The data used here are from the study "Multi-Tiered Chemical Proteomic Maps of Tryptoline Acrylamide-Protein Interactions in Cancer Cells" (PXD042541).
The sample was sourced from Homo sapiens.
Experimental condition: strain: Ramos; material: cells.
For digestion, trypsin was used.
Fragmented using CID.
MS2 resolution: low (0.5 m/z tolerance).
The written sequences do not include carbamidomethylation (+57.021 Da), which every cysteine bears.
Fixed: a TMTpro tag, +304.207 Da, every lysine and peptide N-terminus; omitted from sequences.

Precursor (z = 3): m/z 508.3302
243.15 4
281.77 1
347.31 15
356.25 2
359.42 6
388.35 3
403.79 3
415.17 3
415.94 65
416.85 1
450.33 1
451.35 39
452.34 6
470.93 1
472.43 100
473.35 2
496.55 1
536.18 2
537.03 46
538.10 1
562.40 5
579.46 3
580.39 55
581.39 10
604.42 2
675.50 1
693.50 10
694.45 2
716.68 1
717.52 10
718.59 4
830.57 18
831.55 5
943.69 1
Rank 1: GIEILLEK
P(correct): 70%
Alternative assignments: LDALLLEK (prob. 25%)
The evidence is split between these peptides.
Precursor neutral mass: 1521.969 Da
Peak labels (first sequence):
ion	m/z
y3²⁺	347.31
b4²⁺	359.42
y4²⁺	403.79
b5²⁺	415.94
y1	451.35
y1+i	452.34
b6²⁺	472.43
b7²⁺	537.03
y2-H2O	562.40
y2	580.39
b3	604.42
y3	693.50
y3+i	694.45
b4	717.52
b4+i	718.59
b5	830.57
b5+i	831.55
b6	943.69